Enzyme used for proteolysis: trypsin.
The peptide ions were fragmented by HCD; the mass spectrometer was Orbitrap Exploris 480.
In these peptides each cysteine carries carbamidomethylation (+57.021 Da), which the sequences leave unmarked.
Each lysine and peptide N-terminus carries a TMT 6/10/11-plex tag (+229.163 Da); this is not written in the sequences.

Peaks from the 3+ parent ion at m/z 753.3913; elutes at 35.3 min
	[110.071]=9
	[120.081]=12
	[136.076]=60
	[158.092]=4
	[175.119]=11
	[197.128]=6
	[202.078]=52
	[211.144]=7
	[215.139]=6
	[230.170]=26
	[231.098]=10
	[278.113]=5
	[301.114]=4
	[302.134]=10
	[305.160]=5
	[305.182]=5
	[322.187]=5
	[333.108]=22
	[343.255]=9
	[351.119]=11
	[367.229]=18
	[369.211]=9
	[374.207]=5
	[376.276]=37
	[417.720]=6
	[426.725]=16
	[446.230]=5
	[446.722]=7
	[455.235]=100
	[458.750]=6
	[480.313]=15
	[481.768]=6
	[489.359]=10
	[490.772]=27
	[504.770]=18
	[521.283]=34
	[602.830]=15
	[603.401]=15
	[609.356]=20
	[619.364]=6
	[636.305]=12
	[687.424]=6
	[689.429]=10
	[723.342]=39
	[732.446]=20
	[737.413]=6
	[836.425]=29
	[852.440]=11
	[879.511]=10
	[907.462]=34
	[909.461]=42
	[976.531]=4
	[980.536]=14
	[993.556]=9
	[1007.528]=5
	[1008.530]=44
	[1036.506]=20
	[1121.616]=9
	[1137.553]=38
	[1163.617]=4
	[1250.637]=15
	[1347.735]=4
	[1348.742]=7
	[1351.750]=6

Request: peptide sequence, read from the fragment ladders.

The uncharged mass of the precursor at m/z 753.3913 (3+) is 2257.152 Da.

y series read C-terminus first; origin at water plus a proton (19.018):
y1 175.119: +156.101 = R
y2 322.187: +147.068 = F
y4 521.283: +199.096 = a gap that may be A + Q (this step gives no order)
y5 636.305: +115.022 = tentatively D
y6 723.342: +87.037 = S
y7 836.425: +113.083 = L/I
y8 907.462: +71.037 = A
y9 1036.506: +129.044 = E
y10 1137.553: +101.047 = T
y11 1250.637: +113.084 = L/I
Going from the last y ion to the whole peptide (MH+): 1007.52 = unidentified residues

Here is the b series, read from the N-terminus and starting from a proton (1.007):
b1 367.229: +366.222 = H with the terminal +229.16
b2 480.313: +113.084 = L/I
b3 609.356: +129.043 = E
b4 737.413: +128.057 = Q
b5 852.440: +115.027 = D
b6 909.461: +57.021 = G
b7 1008.530: +99.069 = V
b8 1121.616: +113.086 = L/I

What the steps support is HLEQDGVLTEALS<115.022><199.096>FR; they leave the rest open. Any L could be I.

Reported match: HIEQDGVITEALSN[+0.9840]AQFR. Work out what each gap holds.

N[+0.9840] accounts for the 115.022 gap (calc. 115.027).
AQ accounts for the 199.096 gap (calc. 199.096).
Whole peptide: calculated 2257.154 Da, measured 2257.152.

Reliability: 98%
Peak identities: 110.071 imm H | 120.081 imm F | 158.092 y1-NH3+ | 175.119 y1+ | 197.128 internal IT-H2O | 215.139 internal IT | 230.170 tag ion | 231.098 internal TE | 301.114 internal QDG | 302.134 internal TEA | 305.160 y2-NH3+ | 305.182 b3++ | 322.187 y2+ | 367.229 b1+ | 369.211 b4++ | 417.720 b5-H2O++ | 426.725 b5++ | 446.230 b6-H2O++ | 446.722 b6-NH3++ | 455.235 b6++ | 480.313 b2+ | 504.770 b7++ | 521.283 y4+ | 602.830 b9-H2O++ | 609.356 b3+ | 636.305 y5+ | 723.342 y6+ | 737.413 b4+ | 836.425 y7+ | 852.440 b5+ | 907.462 y8+ | 909.461 b6+ | 980.536 a7+ | 1008.530 b7+ | 1036.506 y9+ | 1121.616 b8+ | 1137.553 y10+ | 1250.637 y11+